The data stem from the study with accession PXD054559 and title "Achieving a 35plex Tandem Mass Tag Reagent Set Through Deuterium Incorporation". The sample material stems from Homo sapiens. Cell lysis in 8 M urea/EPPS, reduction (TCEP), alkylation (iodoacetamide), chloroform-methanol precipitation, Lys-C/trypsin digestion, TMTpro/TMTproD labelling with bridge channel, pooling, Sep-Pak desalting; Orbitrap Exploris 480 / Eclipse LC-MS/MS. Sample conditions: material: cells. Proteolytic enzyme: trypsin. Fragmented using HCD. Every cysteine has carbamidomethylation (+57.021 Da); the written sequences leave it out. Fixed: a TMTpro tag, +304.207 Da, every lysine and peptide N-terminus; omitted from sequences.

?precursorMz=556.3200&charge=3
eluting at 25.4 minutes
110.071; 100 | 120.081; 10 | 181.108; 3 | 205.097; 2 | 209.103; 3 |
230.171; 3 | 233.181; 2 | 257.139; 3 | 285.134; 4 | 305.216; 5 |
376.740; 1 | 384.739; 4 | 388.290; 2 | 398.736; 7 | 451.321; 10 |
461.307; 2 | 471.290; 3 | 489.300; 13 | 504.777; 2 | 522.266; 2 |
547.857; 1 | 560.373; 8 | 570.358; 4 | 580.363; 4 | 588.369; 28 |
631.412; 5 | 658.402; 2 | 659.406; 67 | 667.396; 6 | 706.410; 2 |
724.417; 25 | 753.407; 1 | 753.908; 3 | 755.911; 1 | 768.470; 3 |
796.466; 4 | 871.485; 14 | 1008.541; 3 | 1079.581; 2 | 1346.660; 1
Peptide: PSVAHFGSEK - 99%
PTMs: only the fixed ones; Formula: C63[13C]14H121N15[15N]4O21; Calculated monoisotopic mass: 1665.9336 Da; Precursor error: +2.8 ppm; Backbone bonds with an ion: 8 of 9; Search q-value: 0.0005; Measured neutral mass: 1665.938 Da
Assignments:
m/z 110.071: imm H
m/z 120.081: imm F
m/z 181.108: int AH-CO
m/z 205.097: int FG
m/z 209.103: int AH
m/z 257.139: int HF-CO
m/z 285.134: int HF
m/z 305.216: cleaved tag
m/z 398.736: b5++
m/z 451.321: y1
m/z 461.307: a2
m/z 471.290: b2-H2O
m/z 489.300: b2
m/z 504.777: y6++
m/z 560.373: a3
m/z 570.358: b3-H2O
m/z 580.363: y2
m/z 588.369: b3
m/z 631.412: a4
m/z 659.406: b4
m/z 667.396: y3
m/z 706.410: y4-H2O
m/z 724.417: y4
m/z 768.470: a5
m/z 796.466: b5
m/z 871.485: y5
m/z 1008.541: y6
m/z 1079.581: y7